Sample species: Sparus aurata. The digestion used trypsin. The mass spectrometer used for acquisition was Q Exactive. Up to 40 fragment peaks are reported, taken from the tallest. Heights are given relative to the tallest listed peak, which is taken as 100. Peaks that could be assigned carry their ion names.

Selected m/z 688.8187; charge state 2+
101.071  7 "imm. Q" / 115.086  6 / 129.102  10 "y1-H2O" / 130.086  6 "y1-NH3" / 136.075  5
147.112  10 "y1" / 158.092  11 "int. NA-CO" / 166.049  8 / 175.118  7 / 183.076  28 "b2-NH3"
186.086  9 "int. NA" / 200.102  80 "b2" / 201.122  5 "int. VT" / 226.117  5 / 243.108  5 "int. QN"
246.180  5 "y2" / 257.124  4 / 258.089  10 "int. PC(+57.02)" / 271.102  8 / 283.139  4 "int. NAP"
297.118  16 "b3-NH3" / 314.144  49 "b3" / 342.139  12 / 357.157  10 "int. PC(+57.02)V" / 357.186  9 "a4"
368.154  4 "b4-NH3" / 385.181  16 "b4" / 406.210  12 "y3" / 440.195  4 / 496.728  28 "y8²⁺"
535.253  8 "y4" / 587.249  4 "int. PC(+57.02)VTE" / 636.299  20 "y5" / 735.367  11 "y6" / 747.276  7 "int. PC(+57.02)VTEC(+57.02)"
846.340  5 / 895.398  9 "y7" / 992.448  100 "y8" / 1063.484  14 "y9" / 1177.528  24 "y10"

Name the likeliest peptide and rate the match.
AQNAPC(+57.02)VTEC(+57.02)VK
Estimated confidence: 0.99

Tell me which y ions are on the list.
y1, y2, y3, y4, y5, y6, y7, y8, y9 and y10.